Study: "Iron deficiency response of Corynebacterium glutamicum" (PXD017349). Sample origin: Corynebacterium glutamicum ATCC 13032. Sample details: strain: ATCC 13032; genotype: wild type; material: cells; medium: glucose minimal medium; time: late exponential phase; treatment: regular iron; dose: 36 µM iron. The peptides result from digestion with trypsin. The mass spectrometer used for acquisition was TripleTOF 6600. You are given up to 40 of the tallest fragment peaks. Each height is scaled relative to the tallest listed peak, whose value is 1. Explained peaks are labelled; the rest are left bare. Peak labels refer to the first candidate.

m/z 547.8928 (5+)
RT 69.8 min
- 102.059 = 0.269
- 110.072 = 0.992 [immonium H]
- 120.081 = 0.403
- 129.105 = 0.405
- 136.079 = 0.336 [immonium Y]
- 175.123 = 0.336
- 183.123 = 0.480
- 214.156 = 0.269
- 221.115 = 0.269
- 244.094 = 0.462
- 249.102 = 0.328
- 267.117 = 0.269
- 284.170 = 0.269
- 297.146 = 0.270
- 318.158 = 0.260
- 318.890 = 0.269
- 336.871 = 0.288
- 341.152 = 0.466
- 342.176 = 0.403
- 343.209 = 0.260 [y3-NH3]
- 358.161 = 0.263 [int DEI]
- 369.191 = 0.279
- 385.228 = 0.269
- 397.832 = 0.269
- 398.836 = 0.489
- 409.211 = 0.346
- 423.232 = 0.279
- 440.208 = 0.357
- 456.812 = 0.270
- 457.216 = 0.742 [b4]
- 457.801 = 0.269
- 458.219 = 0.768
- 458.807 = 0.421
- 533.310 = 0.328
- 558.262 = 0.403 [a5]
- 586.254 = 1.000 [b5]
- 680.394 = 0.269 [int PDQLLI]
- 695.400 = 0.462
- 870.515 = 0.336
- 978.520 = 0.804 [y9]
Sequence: RANDEIPDQLLILEHPSVYTAGKR - weak, 60%
Measured neutral mass: 2734.428 Da